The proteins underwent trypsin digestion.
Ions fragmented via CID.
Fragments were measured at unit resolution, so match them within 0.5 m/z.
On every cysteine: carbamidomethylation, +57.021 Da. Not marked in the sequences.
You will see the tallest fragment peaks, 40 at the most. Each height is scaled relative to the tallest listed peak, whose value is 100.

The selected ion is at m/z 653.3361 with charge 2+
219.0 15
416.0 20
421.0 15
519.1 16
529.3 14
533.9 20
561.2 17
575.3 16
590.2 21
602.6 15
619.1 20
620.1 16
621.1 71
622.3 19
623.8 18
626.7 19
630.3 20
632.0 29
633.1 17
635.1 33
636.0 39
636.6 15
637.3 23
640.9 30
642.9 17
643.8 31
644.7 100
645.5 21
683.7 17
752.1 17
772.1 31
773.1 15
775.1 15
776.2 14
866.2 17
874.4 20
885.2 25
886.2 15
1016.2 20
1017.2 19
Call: M[Oxidation]AAMIDQLQIR [0.90] or MAAM[Oxidation]IDQLQIR [0.05]
Error: -0.3 ppm | Intensity explained: 20% | Backbone bonds with an ion: 6 of 10 | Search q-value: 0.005 | Observed mass: 1304.658 Da | Order taken from the database: M1-A2, D6-Q7, Q9-R11
Peak assignments, taking the likeliest candidate:
219.0,b2+
416.0,y3+
421.0,b4+
529.3,y4+
533.9,b5+
772.1,y6+
773.1,y6+ isotope
885.2,y7+
886.2,y7+ isotope
1016.2,y8+